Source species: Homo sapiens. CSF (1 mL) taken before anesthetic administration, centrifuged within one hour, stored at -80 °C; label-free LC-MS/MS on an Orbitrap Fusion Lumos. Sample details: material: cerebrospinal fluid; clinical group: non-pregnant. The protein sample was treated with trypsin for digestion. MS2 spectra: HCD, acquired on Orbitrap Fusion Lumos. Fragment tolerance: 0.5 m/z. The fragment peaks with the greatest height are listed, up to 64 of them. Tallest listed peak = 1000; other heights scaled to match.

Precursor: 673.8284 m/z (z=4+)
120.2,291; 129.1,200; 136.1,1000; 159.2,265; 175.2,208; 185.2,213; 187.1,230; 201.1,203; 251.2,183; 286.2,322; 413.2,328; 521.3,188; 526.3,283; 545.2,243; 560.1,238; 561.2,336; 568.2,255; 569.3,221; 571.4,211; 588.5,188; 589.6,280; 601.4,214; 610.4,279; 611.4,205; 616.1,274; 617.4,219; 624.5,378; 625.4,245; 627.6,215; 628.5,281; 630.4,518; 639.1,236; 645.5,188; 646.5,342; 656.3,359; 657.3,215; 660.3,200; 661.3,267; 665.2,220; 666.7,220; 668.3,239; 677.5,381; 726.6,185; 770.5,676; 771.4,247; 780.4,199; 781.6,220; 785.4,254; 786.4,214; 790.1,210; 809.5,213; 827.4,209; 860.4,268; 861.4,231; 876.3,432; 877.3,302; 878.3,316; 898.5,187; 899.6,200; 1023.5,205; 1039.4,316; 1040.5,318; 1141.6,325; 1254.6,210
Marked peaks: 413.2 is y3 +HEK, 526.3 is y4 +L, 625.4 is y5 +V, 785.4 is y6 +C[+57.0215], 898.5 is y7 +L, 1141.6 is y9 +N[+0.9840]Q, 571.4 is y9^2, 1254.6 is y10 +L, 677.5 is y11^2 +V, 770.5 is y13^2 +SV, 827.4 is y14^2 +L, 201.1 is b3^2 +RM[+15.9949]P, 561.2 is b4 +C[+57.0215], 876.3 is b7 +AED, 1039.4 is b8 +Y, 899.6 is y15-H2O^2, 129.1 is a1 or y1-H2O, 136.1 is imm(Y), 877.3 is b7 isotope
Peptide candidates:
- RM[+15.9949]PC[+57.0215]AEDYLSVVLN[+0.9840]QLC[+57.0215]VLHEK via the M+1 peak | 0.70
- RM[+15.9949]PC[+57.0215]AEDYLSVVLNQ[+0.9840]LC[+57.0215]VLHEK via the M+1 peak | 0.15
Protein: Albumin (ALB, P02768); Position in protein: 469-490; Species: Homo sapiens